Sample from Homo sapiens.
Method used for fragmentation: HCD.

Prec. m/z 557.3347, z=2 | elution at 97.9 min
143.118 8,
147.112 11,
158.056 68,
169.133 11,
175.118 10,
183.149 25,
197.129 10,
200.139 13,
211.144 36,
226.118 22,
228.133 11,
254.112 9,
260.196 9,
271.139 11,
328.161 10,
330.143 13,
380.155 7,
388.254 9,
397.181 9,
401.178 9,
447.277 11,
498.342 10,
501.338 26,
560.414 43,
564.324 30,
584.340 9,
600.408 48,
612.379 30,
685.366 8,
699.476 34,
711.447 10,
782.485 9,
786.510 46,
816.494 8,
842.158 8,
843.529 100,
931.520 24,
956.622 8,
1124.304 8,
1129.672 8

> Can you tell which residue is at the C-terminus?
Residue: lysine (K).

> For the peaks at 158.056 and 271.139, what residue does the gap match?
Observed 113.083, residue mass 113.084, matched to leucine or isoleucine (L/I).

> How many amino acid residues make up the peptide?
It has 10 residues.

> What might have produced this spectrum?
(carb)-NLGSVVLQLK - 0.99

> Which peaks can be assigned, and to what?
147.112: y1; 260.196: y2; 388.254: y3; 501.338: y4; 600.408: y5; 699.476: y6; 786.510: y7; 843.529: y8; 956.622: y9; 158.056: b1; 271.139: b2; 328.161: b3; 254.112: b2-NH3; 397.181: b4-H2O

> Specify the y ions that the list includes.
y1, y2, y3, y4, y5, y6, y7, y8 and y9.

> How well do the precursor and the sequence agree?
Computed m/z 557.3350, giving -0.5 ppm error.

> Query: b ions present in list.
b1, b2 and b3.